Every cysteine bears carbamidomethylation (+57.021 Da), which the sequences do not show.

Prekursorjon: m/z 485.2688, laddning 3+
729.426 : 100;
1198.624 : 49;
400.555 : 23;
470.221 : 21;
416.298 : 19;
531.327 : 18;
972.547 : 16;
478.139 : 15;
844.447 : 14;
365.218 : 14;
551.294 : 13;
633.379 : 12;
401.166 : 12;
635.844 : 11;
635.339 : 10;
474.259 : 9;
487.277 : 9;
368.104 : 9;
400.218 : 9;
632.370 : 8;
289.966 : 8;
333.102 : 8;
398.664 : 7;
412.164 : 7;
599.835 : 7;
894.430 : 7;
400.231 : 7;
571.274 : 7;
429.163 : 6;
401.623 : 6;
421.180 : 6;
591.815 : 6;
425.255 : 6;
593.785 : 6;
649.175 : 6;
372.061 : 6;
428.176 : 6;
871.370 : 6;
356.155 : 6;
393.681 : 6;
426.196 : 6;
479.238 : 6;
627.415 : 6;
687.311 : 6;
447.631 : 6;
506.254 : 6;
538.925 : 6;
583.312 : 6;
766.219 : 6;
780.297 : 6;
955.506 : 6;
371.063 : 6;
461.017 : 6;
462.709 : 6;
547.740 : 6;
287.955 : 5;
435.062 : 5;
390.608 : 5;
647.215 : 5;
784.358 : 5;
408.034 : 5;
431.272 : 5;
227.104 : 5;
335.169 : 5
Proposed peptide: ALAPEKDPTDIKR, probability 0.99
Chemical formula: C63H108N18O21
Calculated monoisotopic mass: 1452.7936 Da
Intensity explained: 50%
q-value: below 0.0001
Protein match: Biotin synthase related domain containing protein (CCNA_02417, A0A0H3CAL3)
Organism: Caulobacter vibrioides
Precursor neutral mass: 1452.785 Da
Ion assignments:
729.426 : 100 y6;
1198.624 : 49 y10;
400.555 : 23 none;
470.221 : 21 int PEKD;
416.298 : 19 y3;
531.327 : 18 y4;
972.547 : 16 y8;
478.139 : 15 none;
844.447 : 14 y7;
365.218 : 14 y6²⁺;
551.294 : 13 y9²⁺;
633.379 : 12 none;
401.166 : 12 none;
635.844 : 11 y11²⁺ isotope;
635.339 : 10 y11²⁺;
474.259 : 9 none;
487.277 : 9 none;
368.104 : 9 none;
400.218 : 9 y10³⁺;
632.370 : 8 y5;
289.966 : 8 none;
333.102 : 8 none;
398.664 : 7 none;
412.164 : 7 none;
599.835 : 7 y10²⁺;
894.430 : 7 none;
400.231 : 7 none;
571.274 : 7 none;
429.163 : 6 int DPTD;
401.623 : 6 none;
421.180 : 6 none;
591.815 : 6 none;
425.255 : 6 none;
593.785 : 6 none;
649.175 : 6 none;
372.061 : 6 none;
428.176 : 6 none;
871.370 : 6 none;
356.155 : 6 none;
393.681 : 6 none;
426.196 : 6 none;
479.238 : 6 none;
627.415 : 6 none;
687.311 : 6 none;
447.631 : 6 none;
506.254 : 6 none;
538.925 : 6 none;
583.312 : 6 none;
766.219 : 6 none;
780.297 : 6 none;
955.506 : 6 y8-NH3;
371.063 : 6 none;
461.017 : 6 none;
462.709 : 6 none;
547.740 : 6 none;
287.955 : 5 none;
435.062 : 5 none;
390.608 : 5 none;
647.215 : 5 none;
784.358 : 5 none;
408.034 : 5 none;
431.272 : 5 none;
227.104 : 5 int PE;
335.169 : 5 none

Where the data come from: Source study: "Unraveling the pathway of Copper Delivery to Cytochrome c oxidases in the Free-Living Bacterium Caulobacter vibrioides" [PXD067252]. Taxonomy: Caulobacter vibrioides NA1000. Digestion of the proteins employed trypsin. Instrument = timsTOF Pro.